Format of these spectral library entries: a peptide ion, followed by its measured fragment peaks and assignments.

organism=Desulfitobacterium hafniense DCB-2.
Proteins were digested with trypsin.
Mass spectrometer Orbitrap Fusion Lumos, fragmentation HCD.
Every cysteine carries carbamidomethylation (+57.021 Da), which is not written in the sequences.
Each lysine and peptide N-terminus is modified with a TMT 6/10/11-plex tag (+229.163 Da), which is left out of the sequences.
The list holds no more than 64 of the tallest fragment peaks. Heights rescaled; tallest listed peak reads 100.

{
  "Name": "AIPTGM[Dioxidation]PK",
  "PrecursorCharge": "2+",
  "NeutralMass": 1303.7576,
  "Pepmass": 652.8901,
  "mz": [155.127,171.114,173.151,176.161,178.251,186.154,188.161,199.109,221.161,222.158,229.187,230.172,238.120,244.167,256.131,273.214,279.135,288.185,300.206,300.225,301.188,301.209,311.173,313.246,315.205,318.215,319.212,322.109,345.200,376.278,386.299,414.294,416.273,419.162,446.246,473.332,496.282,534.225,612.395,620.896,636.362,640.315,655.367,662.321,669.417,693.384,733.359,736.369,737.366,760.390,768.450,776.420,794.432,804.454,832.448,847.458,873.475,891.486,947.513,1004.569,1075.609,1146.645,1149.655,1150.653],
  "rel": [2,3,7,2,5,8,3,2,1,1,1,76,2,1,3,40,1,1,2,3,3,100,1,1,2,7,8,2,2,6,24,37,2,9,2,51,2,1,2,4,5,2,3,2,4,15,1,5,7,2,2,1,12,2,6,3,2,56,1,5,2,3,8,13],
  "assignment": ["","internal PT-CO","","","","","","internal PT","","","","tag ion","internal PTG-H2O","","internal PTG","a1","","","","","","b1","","","","","","internal TGM[Dioxidation]","","y1","a2","b2","","internal PTGM[Dioxidation]","y6++","y2","","","b4","","y3","","","","b5","y4","","","","","","y5-H2O","y5","a6","b6","","y6-H2O","y6","","y7","","","",""]
}
Estimated probability: 90%

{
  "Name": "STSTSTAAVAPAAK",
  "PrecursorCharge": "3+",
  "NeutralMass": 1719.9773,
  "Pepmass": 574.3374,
  "mz": [141.103,143.083,143.119,153.067,169.098,171.078,171.114,173.093,173.151,181.135,230.172,240.136,280.668,294.666,308.208,317.205,329.177,338.182,361.690,365.703,366.693,370.696,374.709,376.279,379.701,388.706,397.712,401.222,415.220,418.254,424.225,433.230,447.317,487.276,505.286,518.354,578.340,588.325,606.335,614.405,615.408,665.372,675.357,686.445,693.367,750.389,758.394,766.420,776.405,785.514,794.416,821.427,837.458,847.443,865.453,908.495,918.480,936.490,989.610,990.608,992.618,1007.564,1035.560,1106.597],
  "rel": [11,2,3,4,9,2,2,2,2,2,18,3,2,7,16,2,8,3,3,2,2,4,2,22,36,20,2,3,5,4,26,3,39,6,10,37,2,4,14,2,100,2,15,18,13,5,3,4,33,3,23,2,4,8,36,5,2,53,2,3,2,1,6,2],
  "assignment": ["internal AP-CO","internal AA","internal AV-CO","","internal AP","","internal AV","internal TA","","","tag ion","internal APA","","","y4++","b1","","","","","","","","y1","","","","","","b2","","","y2","b3-H2O","b3","y3","a4","b4-H2O","b4","","y4","a5","b5-H2O","y5","b5","","","a6","b6-H2O","y6","b6","","a7","b7-H2O","b7","a8","b8-H2O","b8","","","","a9","b9","b10"]
}
Estimated probability: 99%

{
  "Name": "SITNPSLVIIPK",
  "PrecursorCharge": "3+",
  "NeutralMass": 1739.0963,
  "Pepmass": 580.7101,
  "mz": [120.082,157.098,158.137,167.083,173.151,175.157,176.161,177.103,178.250,185.166,188.161,199.182,213.161,218.151,219.148,230.172,237.170,248.182,281.126,313.246,314.190,317.205,330.273,331.257,351.205,359.252,371.722,376.279,388.714,392.235,397.719,401.240,406.232,415.238,422.243,425.254,426.250,430.290,444.304,462.775,472.329,473.332,503.342,513.327,523.348,531.338,534.365,545.332,562.359,586.417,617.386,627.370,645.382,699.501,721.413,734.404,798.571,801.472,811.457,829.468,914.556,924.542,942.552,1041.622],
  "rel": [3,2,1,7,2,2,4,1,3,2,3,1,2,2,2,58,3,2,1,2,1,2,3,2,2,2,1,100,1,1,7,2,14,2,7,1,2,4,1,4,1,62,2,2,9,6,3,7,10,8,2,2,29,4,3,1,2,1,20,11,3,1,10,6],
  "assignment": ["","","","","","","","","","internal LV-CO","","","internal LV","","","tag ion","y2++","","","","","b1","","","","y1-NH3","","y1","","","","","","","","","","b2","","","","y2","a3","b3-H2O","","b3","","","","y3","a4","b4-H2O","b4","y4","","","y5","a6","b6-H2O","b6","a7","b7-H2O","b7","b8"]
}
Estimated probability: 99%